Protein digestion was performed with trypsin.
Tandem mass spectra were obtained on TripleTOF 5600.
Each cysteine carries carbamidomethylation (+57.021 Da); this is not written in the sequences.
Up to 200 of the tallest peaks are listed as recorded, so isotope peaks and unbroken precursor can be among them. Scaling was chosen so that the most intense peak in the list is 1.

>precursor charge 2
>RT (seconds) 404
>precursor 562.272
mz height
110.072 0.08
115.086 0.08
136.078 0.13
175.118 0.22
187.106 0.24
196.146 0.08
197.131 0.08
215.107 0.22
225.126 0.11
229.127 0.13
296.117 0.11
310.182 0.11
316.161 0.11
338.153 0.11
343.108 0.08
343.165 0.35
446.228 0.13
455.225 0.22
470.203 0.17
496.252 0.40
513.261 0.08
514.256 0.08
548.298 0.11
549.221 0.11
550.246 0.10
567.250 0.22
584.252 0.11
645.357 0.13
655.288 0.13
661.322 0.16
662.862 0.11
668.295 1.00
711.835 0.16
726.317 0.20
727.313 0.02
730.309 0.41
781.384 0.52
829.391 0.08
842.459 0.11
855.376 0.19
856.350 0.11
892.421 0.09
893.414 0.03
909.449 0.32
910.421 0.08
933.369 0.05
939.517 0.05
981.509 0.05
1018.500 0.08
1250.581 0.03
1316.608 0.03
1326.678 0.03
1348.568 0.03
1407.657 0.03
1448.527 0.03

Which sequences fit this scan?
DVQLGDYSAR
Estimated probability: 99%

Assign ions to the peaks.
136.08 immonium Y
175.12 y1
187.11 a2
215.11 b2
229.13 y2-NH3
316.16 y3-NH3
343.17 b3
446.23 y8-H2O 2+
455.23 y8 2+
496.25 y4
513.26 b5
668.30 y6
781.38 y7
892.42 y8-NH3
909.45 y8

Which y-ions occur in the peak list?
y1, y4, y6, y7 and y8.

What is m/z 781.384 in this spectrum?
At m/z 781.384: y7, corresponding to the last 7 residues (LGDYSAR), charge 1+.